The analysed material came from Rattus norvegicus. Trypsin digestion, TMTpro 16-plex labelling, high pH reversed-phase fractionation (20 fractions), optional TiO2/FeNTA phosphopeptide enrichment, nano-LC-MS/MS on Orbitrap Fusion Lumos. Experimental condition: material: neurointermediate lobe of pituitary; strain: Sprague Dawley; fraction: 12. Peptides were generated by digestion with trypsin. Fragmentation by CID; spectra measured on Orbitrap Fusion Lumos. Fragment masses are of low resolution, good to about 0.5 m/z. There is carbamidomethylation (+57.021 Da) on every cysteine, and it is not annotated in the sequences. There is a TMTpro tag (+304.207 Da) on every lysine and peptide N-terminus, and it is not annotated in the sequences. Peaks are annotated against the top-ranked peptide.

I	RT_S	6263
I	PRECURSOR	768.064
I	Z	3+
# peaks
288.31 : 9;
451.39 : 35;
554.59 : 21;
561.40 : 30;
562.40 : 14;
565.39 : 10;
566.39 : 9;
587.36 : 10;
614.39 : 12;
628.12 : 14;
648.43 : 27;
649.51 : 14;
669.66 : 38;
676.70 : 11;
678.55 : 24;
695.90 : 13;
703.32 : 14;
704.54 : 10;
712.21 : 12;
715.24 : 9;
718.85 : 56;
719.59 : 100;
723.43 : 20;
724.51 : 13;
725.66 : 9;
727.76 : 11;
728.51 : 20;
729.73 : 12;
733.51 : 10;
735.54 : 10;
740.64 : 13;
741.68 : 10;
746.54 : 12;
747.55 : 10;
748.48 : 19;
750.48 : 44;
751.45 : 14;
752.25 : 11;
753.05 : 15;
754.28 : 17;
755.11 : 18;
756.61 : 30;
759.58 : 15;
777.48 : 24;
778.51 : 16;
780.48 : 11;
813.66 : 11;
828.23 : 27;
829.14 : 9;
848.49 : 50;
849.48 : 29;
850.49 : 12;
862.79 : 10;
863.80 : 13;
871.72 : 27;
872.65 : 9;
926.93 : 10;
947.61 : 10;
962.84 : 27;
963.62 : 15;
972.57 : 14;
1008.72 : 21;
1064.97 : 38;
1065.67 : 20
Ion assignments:
y2+ 288.31
y4+ 561.40
y5+ 648.43
y6+ 777.48
y7+ 848.49
y8+ 947.61
b2+ 565.39
b4+ 723.43
b5+ 780.48
b9++ 628.12
b10++ 678.55
b13++ 828.23
b14++ 871.72
b17++ 1064.97
b10-H2O++ 669.66
b11-H2O++ 718.85
y4+ iso1 562.40
y5+ iso1 649.51
y7+ iso1 849.48
Rank 1: IM(+15.99)SAGPTFETVAESCLLR 90%
Explained intensity: 38%
Backbone bonds with an ion: 11 of 17
Protein: Purine nucleoside phosphorylase (Pnp, P85973)
Protein positions: 193-210
Specificity: one end was not made by the enzyme
Order not shown by the fragments: I1-M2, S3-A4, P6-E9, C15-L16